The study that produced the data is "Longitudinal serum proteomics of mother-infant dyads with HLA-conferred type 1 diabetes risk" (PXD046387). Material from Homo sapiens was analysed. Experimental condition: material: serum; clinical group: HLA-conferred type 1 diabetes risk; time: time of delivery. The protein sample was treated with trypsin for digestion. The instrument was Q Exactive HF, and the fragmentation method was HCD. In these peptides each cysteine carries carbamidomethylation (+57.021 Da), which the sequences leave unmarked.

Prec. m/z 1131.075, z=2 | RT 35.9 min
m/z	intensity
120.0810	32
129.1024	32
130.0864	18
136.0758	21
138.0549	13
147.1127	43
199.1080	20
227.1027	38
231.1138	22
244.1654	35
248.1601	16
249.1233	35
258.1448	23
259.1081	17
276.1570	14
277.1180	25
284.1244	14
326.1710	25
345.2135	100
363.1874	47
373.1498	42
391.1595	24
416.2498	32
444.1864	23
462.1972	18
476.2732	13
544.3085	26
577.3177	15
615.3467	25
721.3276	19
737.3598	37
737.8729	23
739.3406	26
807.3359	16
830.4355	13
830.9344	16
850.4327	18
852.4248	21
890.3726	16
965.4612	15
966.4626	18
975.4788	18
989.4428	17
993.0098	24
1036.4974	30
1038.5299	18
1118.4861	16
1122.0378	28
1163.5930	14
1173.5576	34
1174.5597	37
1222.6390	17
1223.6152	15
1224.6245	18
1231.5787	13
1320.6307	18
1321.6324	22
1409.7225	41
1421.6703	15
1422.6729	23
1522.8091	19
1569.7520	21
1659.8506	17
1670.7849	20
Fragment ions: [(120.0810, "immonium F"), (129.1024, "y1-H2O"), (130.0864, "y1-NH3"), (136.0758, "immonium Y"), (147.1127, "y1"), (248.1601, "y2"), (249.1233, "a2"), (259.1081, "b2-H2O"), (277.1180, "b2"), (326.1710, "int. PEV"), (345.2135, "y3"), (416.2498, "y4"), (544.3085, "y6"), (615.3467, "y7"), (721.3276, "b6-H2O"), (739.3406, "b6"), (830.4355, "y15^2"), (830.9344, "y15^2 iso1"), (852.4248, "b7"), (993.0098, "y18^2"), (1409.7225, "y13"), (1522.8091, "y14"), (1659.8506, "y15")]
Candidates, best first:
1. EFPEVHLGQWYFIAGAAPTK	99%
Mods: none | Calculated monoisotopic mass: 2260.1317 Da | Share of listed intensity explained: 42% | Backbone bonds with an ion: 10 of 19 | Precursor neutral mass: 2260.135 Da | Order taken from the database: E1-F2, P3-V5, G8-I13, G15-A16
Probably co-isolated: EFNAETFTFHADICTLSEK [z=2] - y2 276.1570, y3 363.1874, b3 391.1595, b4 462.1972, y4 476.2732, y5 577.3177, y7 850.4327, y8 965.4612, y9 1036.4974, y10 1173.5576, y11 1320.6307, y12 1421.6703